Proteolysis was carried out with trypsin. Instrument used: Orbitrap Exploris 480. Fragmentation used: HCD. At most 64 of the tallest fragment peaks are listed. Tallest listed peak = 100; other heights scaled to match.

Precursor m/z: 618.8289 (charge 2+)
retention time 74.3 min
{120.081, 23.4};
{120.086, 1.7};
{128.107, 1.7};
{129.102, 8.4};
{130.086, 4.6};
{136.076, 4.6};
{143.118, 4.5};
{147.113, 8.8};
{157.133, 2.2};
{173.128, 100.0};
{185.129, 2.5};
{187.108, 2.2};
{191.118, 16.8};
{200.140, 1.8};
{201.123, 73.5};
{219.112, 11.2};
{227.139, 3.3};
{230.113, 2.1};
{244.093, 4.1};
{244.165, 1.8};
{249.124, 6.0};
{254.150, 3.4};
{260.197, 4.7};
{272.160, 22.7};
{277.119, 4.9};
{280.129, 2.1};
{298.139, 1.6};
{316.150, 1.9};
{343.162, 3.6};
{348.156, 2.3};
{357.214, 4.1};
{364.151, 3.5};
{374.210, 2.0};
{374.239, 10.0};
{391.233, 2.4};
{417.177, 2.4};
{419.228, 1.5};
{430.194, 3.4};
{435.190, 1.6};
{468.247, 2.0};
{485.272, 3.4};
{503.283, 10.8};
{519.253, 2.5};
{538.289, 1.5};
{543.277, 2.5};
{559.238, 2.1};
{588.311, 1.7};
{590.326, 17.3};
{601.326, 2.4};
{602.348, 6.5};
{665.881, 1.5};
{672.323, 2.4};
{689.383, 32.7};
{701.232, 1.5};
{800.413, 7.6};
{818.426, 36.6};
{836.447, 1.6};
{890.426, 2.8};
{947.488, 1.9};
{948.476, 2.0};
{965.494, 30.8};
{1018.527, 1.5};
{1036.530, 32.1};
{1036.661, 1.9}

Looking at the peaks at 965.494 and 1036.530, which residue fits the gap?
Taking the difference yields 71.036, in agreement with alanine (A), residue mass 71.037.

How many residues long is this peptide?
Its length is 11 residues.

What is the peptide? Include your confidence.
SLAFESVENLK
How sure: 0.99

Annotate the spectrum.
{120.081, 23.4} [immonium F];
{120.086, 1.7} [unassigned];
{128.107, 1.7} [unassigned];
{129.102, 8.4} [y1-H2O];
{130.086, 4.6} [y1-NH3];
{136.076, 4.6} [unassigned];
{143.118, 4.5} [unassigned];
{147.113, 8.8} [y1];
{157.133, 2.2} [internal-LA-CO];
{173.128, 100.0} [a2];
{185.129, 2.5} [internal-LA];
{187.108, 2.2} [internal-SV];
{191.118, 16.8} [internal-AF-CO];
{200.140, 1.8} [unassigned];
{201.123, 73.5} [b2];
{219.112, 11.2} [internal-AF];
{227.139, 3.3} [unassigned];
{230.113, 2.1} [unassigned];
{244.093, 4.1} [internal-EN];
{244.165, 1.8} [a3];
{249.124, 6.0} [internal-FE-CO];
{254.150, 3.4} [b3-H2O];
{260.197, 4.7} [y2];
{272.160, 22.7} [b3];
{277.119, 4.9} [internal-FE];
{280.129, 2.1} [unassigned];
{298.139, 1.6} [internal-ESV-H2O];
{316.150, 1.9} [internal-ESV];
{343.162, 3.6} [internal-VEN];
{348.156, 2.3} [internal-AFE];
{357.214, 4.1} [y3-NH3];
{364.151, 3.5} [internal-FES];
{374.210, 2.0} [unassigned];
{374.239, 10.0} [y3];
{391.233, 2.4} [a4];
{417.177, 2.4} [unassigned];
{419.228, 1.5} [b4];
{430.194, 3.4} [internal-SVEN];
{435.190, 1.6} [internal-AFES];
{468.247, 2.0} [unassigned];
{485.272, 3.4} [y4-H2O];
{503.283, 10.8} [y4];
{519.253, 2.5} [unassigned];
{538.289, 1.5} [unassigned];
{543.277, 2.5} [unassigned];
{559.238, 2.1} [unassigned];
{588.311, 1.7} [unassigned];
{590.326, 17.3} [unassigned];
{601.326, 2.4} [unassigned];
{602.348, 6.5} [y5];
{665.881, 1.5} [unassigned];
{672.323, 2.4} [unassigned];
{689.383, 32.7} [y6];
{701.232, 1.5} [unassigned];
{800.413, 7.6} [y7-H2O];
{818.426, 36.6} [y7];
{836.447, 1.6} [unassigned];
{890.426, 2.8} [unassigned];
{947.488, 1.9} [y8-H2O];
{948.476, 2.0} [unassigned];
{965.494, 30.8} [y8];
{1018.527, 1.5} [y9-H2O];
{1036.530, 32.1} [y9];
{1036.661, 1.9} [unassigned]

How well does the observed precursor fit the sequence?
Computed m/z 618.8272, giving +2.8 ppm error.

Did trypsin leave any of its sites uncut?
No missed sites.

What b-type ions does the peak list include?
b2, b3 and b4.

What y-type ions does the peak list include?
y1, y2, y3, y4, y5, y6, y7, y8 and y9.